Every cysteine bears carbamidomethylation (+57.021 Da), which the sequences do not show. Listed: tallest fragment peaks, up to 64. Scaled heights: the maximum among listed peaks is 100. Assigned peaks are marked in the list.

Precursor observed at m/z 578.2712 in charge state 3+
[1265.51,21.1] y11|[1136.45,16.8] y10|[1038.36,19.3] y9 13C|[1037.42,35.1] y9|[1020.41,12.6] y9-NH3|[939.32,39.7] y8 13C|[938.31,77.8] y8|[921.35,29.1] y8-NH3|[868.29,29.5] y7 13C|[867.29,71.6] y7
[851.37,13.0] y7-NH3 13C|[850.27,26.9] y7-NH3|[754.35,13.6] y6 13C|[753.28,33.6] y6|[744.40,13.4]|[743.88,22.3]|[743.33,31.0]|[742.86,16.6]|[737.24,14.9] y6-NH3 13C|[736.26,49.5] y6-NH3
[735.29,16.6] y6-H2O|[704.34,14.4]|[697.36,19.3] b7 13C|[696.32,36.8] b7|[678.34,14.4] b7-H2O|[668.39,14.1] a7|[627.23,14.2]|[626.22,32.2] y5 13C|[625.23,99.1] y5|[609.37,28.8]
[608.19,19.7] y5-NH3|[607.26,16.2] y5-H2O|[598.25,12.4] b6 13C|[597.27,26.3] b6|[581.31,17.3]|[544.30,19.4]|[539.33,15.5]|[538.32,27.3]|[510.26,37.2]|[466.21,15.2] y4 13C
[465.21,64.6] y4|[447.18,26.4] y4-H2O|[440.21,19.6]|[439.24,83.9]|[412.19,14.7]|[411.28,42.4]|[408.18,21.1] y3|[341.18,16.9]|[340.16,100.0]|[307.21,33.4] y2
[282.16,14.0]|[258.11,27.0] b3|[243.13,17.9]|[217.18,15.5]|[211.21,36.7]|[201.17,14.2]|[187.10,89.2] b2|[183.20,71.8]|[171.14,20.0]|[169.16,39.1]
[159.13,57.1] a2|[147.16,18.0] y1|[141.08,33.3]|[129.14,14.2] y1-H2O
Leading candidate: GEAPIEVVANQCGTCK (prob. 99%)
Formula: C70H117N21O26S2 | Error: -0.1 ppm | Intensity explained: 60% | Cleavages seen: 13 of 15 | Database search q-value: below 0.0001 | From protein: Glucose-methanol-choline oxidoreductase (Tery_0275, Q119R7) | Location: 434-449

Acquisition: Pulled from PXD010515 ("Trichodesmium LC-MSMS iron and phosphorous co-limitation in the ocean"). The sample originates from Trichodesmium erythraeum IMS101. Conditions of this sample: strain: IMS101. The protease used was trypsin. Tandem mass spectra were obtained on Orbitrap Fusion. Expect fragment mass errors of up to 0.5 m/z.